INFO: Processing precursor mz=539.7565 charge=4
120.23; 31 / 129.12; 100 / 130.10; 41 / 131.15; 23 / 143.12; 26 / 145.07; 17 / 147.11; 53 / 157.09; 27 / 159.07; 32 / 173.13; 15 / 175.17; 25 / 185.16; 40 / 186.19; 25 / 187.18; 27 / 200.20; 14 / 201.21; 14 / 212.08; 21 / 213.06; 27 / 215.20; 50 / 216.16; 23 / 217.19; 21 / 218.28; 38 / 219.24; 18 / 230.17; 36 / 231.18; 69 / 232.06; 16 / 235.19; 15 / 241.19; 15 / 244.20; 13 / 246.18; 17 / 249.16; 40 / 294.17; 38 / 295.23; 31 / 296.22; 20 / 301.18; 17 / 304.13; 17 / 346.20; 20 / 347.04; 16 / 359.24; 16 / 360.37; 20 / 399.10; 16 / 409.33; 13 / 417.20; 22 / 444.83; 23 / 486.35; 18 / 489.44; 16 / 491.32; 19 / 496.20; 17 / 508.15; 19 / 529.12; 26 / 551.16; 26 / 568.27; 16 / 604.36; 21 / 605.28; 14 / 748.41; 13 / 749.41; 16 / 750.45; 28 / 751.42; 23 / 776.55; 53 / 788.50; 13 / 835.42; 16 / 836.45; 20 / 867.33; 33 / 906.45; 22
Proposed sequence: EFSAAVKDDHPAHFDEAAAK
P(correct): 99%
Modified residues: none | Elemental formula: C95H138N26O32 | Calculated mass: 2154.9970 Da | Precursor mass error: -0.1 ppm | Explained intensity: 29% | Backbone bonds with an ion: 8 of 19 | Source protein: UPF0336 protein MSMEG_0948 (MSMEG_0948, A0QR13) | Order taken from the database: E1-V6, K7-H10, P11-A12, H13-F14
Marked peaks: imm. F 120.23; y1-H2O 129.12; y1 147.11; y2-H2O 200.20; y2 218.28; a2 249.16; b3-H2O 346.20; y4 360.37; b4-H2O 417.20; y8++ 444.83; y5 489.44; y10++ 529.12; y6 604.36; y14++ 776.55

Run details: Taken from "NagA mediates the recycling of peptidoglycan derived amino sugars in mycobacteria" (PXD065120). Organism(s): Mycolicibacterium smegmatis. Sample details: material: whole cells; medium: Middlebrook 7H9; time: mid-exponential phase (OD600 0.8); genotype: wild type. Proteins were cut into peptides with trypsin. Analysis was carried out on Orbitrap Fusion. The fragment scans are low resolution (about ±0.5 m/z).